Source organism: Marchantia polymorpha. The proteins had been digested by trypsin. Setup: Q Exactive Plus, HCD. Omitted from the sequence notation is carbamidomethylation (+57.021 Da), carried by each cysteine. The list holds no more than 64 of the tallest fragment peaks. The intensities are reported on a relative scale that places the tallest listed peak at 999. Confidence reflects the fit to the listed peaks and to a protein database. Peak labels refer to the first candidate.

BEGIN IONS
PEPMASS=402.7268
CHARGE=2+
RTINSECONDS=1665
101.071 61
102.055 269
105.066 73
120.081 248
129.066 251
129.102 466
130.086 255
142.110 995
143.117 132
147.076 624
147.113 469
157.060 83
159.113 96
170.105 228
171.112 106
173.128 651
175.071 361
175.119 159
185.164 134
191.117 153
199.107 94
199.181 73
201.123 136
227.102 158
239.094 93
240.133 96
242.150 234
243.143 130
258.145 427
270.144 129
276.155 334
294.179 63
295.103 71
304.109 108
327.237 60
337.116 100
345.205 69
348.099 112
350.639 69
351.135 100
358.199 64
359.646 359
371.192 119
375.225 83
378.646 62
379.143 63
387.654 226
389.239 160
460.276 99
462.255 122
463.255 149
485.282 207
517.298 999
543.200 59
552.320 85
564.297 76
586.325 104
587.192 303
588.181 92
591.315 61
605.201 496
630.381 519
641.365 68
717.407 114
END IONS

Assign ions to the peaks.
102.06 is immonium E, 129.10 is y1-H2O, 130.09 is y1-NH3, 147.08 is a2, 147.11 is y1, 157.06 is b2-H2O, 175.07 is b2, 242.15 is internal LGA, 258.15 is y2-H2O, 270.14 is b3-H2O, 276.16 is y2, 371.19 is internal GAIE, 389.24 is y3, 460.28 is y4, 517.30 is y5, 630.38 is y6, 717.41 is y7

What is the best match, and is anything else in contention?
  SSLGAIEK (99%)